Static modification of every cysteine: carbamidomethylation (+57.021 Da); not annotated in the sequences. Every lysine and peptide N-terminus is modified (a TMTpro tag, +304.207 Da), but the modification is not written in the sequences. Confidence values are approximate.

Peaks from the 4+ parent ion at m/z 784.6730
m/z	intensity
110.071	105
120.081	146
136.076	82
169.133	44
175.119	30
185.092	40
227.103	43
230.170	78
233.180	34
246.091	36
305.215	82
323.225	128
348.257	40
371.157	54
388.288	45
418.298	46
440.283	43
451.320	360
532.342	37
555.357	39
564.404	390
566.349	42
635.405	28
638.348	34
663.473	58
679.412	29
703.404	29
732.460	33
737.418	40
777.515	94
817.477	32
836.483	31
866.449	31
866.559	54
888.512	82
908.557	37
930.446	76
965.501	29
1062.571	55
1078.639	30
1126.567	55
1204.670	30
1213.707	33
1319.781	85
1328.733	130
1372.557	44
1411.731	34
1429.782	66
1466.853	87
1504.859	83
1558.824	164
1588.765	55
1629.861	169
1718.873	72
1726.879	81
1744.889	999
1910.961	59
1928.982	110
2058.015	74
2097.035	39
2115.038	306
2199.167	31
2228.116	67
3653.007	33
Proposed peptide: EKPSYDTEADPSEGLMNVLK - 99%
PTMs: only the fixed ones | Chemical formula: C119[13C]21H226N26[15N]6O45S | Monoisotopic mass: 3134.6627 Da | Mass error: +0.1 ppm | Matched intensity: 64% | Bond coverage: 15 of 19 | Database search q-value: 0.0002 | From protein: Calcyclin-binding protein (Cacybp, Q6AYK6) | Protein positions: 178-197
Peaks accounted for: 136.076 = immonium Y, 185.092 = internal PS, 246.091 = internal MN, 305.215 = intact tag, 371.157 = internal ADPS, 451.320 = y1, 564.404 = y2, 663.473 = y3, 777.515 = y4, 866.559 = b2, 908.557 = y5, 1126.567 = y18-H2O^2, 1213.707 = b5, 1328.733 = b6, 1429.782 = b7, 1558.824 = b8, 1629.861 = b9, 1726.879 = b10-H2O, 1744.889 = b10, 1910.961 = b12-H2O, 1928.982 = b12, 2058.015 = b13, 2097.035 = b14-H2O, 2115.038 = b14, 2228.116 = b15

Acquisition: Taxon: Rattus norvegicus. Experimental condition: material: hippocampus; time: young adult (8 weeks old at start); tmt mix: ethanol gavage and water gavage rats; fraction: 1. The proteins underwent trypsin digestion. The peptides were measured on Q Exactive HF.